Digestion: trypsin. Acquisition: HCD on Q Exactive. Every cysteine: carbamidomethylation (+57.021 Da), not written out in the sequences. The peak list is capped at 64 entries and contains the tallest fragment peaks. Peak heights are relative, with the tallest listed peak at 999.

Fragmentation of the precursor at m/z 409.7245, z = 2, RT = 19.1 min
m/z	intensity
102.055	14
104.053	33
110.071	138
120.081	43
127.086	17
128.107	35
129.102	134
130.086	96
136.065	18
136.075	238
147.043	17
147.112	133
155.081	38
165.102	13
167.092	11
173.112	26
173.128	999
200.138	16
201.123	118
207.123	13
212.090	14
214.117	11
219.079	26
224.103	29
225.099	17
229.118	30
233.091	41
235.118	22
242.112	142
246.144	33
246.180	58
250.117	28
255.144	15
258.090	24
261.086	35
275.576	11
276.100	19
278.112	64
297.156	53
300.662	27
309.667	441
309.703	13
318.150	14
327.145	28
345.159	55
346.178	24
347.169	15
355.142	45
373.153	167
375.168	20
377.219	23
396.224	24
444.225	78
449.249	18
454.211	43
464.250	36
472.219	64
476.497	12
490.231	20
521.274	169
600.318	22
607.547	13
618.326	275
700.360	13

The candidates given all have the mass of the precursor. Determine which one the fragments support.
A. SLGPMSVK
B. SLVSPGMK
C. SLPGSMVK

Candidate C. b and y ions with a match: 6 for A, 4 for B and 8 for C.

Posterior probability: 0.99
Interpreted peaks: {"147.112": "y1 +K", "246.180": "y2 +V", "377.219": "y3 +M", "464.250": "y4 +S", "521.274": "y5 +G", "618.326": "y6 +P", "309.667": "y6++", "201.123": "b2 +SL", "129.102": "y1-H2O", "130.086": "y1-NH3", "600.318": "y6-H2O", "300.662": "y6-H2O++", "173.128": "a2", "127.086": "internal-PG-CO", "155.081": "internal-PG", "219.079": "internal-SM", "224.103": "internal-PGS-H2O", "242.112": "internal-PGS", "258.090": "internal-GSM-H2O", "276.100": "internal-GSM", "373.153": "internal-PGSM", "375.168": "internal-GSMV", "472.219": "internal-PGSMV", "104.053": "Imm-M"}